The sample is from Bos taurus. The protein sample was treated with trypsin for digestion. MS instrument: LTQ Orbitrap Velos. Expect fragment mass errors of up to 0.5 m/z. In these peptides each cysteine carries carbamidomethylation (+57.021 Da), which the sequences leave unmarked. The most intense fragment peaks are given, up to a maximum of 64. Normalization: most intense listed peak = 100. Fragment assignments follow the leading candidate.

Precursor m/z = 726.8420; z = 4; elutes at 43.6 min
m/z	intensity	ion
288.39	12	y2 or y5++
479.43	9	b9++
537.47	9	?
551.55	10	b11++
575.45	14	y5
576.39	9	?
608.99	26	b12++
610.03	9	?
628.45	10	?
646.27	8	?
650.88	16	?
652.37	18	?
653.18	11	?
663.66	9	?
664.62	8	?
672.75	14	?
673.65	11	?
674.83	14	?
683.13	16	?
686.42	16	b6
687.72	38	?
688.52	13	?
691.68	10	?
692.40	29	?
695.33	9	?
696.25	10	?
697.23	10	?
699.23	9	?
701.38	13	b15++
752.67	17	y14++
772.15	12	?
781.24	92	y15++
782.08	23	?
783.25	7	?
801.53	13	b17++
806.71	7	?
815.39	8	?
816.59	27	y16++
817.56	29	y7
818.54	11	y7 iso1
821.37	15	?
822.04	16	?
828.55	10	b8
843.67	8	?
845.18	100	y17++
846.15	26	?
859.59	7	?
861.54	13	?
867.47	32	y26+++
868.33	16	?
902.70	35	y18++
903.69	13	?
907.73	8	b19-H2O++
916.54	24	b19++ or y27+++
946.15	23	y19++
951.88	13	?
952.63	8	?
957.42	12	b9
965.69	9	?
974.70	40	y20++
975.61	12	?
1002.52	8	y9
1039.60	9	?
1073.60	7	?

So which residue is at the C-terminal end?
It is arginine (R).

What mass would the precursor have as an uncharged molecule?
A neutral mass of 2903.339 Da follows from (m/z − 1.00728) × 4.

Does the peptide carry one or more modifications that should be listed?
The answer is no.

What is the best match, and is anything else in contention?
SAFHDKAAEGSDGAGAETEAGKLEASELR (prob. 0.99)

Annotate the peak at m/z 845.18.
m/z 845.18, ion y17++, the last 17 residues (GAGAETEAGKLEASELR), charge 2+.